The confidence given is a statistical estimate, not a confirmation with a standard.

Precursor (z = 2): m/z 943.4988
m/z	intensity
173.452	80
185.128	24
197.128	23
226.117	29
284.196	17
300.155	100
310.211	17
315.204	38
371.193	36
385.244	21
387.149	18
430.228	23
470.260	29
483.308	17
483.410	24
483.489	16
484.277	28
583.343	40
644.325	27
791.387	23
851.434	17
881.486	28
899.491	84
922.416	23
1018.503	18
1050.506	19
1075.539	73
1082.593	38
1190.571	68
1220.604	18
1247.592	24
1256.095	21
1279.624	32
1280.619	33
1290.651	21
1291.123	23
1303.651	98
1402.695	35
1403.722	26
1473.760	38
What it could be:
  LADIAVLDGNLFDVDPAK	0.99
Mods: none
Monoisotopic mass: 1884.9833 Da
Explained intensity: 51%
Cleavages seen: 12 of 17
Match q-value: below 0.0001
Protein's organism: [Clostridium] asparagiforme
Stretches of unproven order: L1-A2, N10-L11, D13-V14, P16-K18
Ions assigned: y3 at 315.204, y4 at 430.228, y6 at 644.325, y7 at 791.387, y9 at 1018.503, y10 at 1075.539, y11 at 1190.571, y12 at 1303.651, y13 at 1402.695, y14 at 1473.760, y16++ at 851.434, b2 at 185.128, b3 at 300.155, b5 at 484.277, b6 at 583.343, int(IAV) at 284.196, int(ADIA) at 371.193

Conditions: Study of urolithin metabolism by gut Enterocloster species. Cultures of E. asparagiformis, E. citroniae and E. pacaense were treated with urolithin M6 or DMSO vehicle, and untargeted proteomics was used to find proteins induced by the urolithin, leading to a 10-hydroxy urolithin dehydroxylase operon (uxd). Sample details: material: cell lysate; treatment: vehicle (DMSO); time: 4 h. Enzymatic digestion was performed using trypsin. Instrument for these spectra: Orbitrap Fusion.